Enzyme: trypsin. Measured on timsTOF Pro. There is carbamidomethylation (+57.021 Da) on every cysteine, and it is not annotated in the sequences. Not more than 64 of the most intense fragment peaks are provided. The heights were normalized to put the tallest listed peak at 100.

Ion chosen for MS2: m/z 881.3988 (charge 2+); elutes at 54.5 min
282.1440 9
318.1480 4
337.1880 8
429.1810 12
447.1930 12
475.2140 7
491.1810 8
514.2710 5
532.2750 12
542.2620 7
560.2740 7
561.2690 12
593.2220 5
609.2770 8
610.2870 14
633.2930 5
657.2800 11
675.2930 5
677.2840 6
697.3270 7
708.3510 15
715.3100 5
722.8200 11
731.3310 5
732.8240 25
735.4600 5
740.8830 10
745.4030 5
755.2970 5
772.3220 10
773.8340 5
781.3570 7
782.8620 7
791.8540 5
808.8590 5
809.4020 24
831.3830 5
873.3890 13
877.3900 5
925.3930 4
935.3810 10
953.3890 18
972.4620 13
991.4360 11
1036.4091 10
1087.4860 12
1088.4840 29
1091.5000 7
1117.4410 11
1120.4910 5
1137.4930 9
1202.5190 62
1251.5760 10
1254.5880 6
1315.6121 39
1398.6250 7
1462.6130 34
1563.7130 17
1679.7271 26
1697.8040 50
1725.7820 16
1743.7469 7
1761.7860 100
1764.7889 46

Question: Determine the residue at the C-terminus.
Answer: The residue is lysine (K).

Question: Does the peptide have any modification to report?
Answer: Yes. Reportable: oxidation on M4 and oxidation on M12.

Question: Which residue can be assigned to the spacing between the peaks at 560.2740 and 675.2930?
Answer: Observed difference: 115.0190. Matching residue: aspartate (D). Residue mass: 115.0269.

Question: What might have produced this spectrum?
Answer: EAVM[Oxidation]IDDYTVDM[Oxidation]VTK
Estimated confidence: 99%
Alternative assignments: nothing close

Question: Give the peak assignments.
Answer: 282.14 (b3-18); 318.15 (internal AVM[Oxidation]); 429.18 (b4-18); 447.19 (b4); 491.18 (internal M[Oxidation]IDD); 532.28 (a5); 542.26 (b5-18); 560.27 (b5); 657.28 (b6-18); 675.29 (b6); 708.35 (y6); 722.82 (y12-18^2+); 745.40 (y7-64); 772.32 (b7-18); 781.36 (y13^2+); 809.40 (y7); 925.39 (a8); 935.38 (b8-18); 953.39 (b8); 972.46 (y8); 1036.41 (b9-18); 1087.49 (y9); 1202.52 (y10); 1315.61 (y11); 1761.79 (prec)

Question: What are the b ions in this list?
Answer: b4, b5, b6 and b8.